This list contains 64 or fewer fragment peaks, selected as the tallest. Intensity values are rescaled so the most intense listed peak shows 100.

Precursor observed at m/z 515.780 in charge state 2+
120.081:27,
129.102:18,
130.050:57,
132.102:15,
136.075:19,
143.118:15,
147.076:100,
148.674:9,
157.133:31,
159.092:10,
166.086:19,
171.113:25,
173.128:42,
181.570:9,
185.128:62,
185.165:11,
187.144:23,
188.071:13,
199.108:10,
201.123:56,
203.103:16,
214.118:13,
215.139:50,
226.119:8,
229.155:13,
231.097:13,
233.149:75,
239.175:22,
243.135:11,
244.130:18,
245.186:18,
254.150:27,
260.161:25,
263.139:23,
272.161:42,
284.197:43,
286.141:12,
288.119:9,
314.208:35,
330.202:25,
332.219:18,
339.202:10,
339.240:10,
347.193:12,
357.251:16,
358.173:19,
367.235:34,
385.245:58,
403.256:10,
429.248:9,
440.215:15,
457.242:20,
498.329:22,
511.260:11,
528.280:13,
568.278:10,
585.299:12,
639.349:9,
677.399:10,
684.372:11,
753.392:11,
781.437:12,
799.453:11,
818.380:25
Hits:
#1 SGVNVAGVSLQ (99%)
Chemical formula: C43H75N13O16 | Bond coverage: 8 of 10 | Protein: L-lactate dehydrogenase B chain (LDHB, P07195) | Position in protein: 203-213 | Protein's organism: Homo sapiens
Identified fragments:
147.076	y1
260.161	y2
347.193	y3
244.130	b3
358.173	b4
457.242	b5
528.280	b6
585.299	b7
684.372	b8
130.050	y1-17
243.135	y2-17
226.119	b3-18
440.215	b5-17
568.278	b7-17
753.392	b9-18
429.248	a5

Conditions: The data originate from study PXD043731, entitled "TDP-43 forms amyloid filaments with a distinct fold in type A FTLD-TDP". The analysed material came from Homo sapiens. Digestion: chymotrypsin. Instrument: Orbitrap Eclipse (fragmentation by HCD).